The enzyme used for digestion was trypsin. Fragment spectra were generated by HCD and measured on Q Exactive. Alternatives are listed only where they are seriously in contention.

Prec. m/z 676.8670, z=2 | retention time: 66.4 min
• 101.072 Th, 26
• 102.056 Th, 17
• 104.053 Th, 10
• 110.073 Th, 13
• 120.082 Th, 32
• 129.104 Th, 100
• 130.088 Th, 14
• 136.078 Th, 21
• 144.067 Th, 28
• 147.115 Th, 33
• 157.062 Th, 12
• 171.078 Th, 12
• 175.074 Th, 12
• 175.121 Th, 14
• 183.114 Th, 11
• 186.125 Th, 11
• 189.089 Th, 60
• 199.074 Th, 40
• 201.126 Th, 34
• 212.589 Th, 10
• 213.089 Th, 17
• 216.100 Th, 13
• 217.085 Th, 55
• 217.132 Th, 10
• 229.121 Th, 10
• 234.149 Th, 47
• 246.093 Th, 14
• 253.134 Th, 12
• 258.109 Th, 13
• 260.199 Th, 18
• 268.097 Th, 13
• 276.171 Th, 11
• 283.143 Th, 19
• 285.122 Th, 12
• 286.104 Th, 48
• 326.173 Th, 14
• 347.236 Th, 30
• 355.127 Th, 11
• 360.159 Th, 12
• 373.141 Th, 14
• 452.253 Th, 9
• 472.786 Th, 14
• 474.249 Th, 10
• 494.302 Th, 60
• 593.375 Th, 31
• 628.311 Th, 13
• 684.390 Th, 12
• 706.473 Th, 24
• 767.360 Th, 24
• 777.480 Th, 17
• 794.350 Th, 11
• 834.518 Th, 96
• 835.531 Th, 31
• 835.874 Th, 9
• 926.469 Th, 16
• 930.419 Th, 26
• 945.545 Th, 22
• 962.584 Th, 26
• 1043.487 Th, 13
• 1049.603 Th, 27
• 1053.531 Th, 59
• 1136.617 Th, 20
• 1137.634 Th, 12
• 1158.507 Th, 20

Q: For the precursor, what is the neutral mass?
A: 1351.719 Da, which is the difference m/z − 1.00728 multiplied by 2.

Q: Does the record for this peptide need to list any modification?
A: Negative.

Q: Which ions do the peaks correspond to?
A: y_1 +K at 147.115, y_2 +S at 234.149, y_3 +L at 347.236, y_4 +F at 494.302, y_5 +V at 593.375, y_6 +L at 706.473, y_8 +GA at 834.518, y_9 +Q at 962.584, y_10 +S at 1049.603, b_2 +DT at 217.085, y_1-H2O at 129.104, y_1-NH3 at 130.088, y_9-NH3 at 945.545, y_9-H2O²⁺ at 472.786, b_2-H2O at 199.074, b_3-H2O at 286.104, b_4-H2O at 373.141, a_2 at 189.089, int. SS-H2O at 157.062, int. SS at 175.074, int. LS-H2O at 183.114, int. LS at 201.126, int. SQ at 216.100, int. SSQG at 360.159, Q immonium at 101.072, F immonium at 120.082

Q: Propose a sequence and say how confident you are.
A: DTSSQGALVFLSK, almost certain, 99%

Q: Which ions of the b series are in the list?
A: b2.

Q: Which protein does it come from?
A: FMR1-interacting protein NUFIP2 (NUFIP2, Q7Z417), residues 605 to 617.

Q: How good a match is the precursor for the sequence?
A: The mass error is +15.6 ppm, as the calculated m/z is 676.8564.

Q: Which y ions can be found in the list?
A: y1, y2, y3, y4, y5, y6, y8, y9 and y10.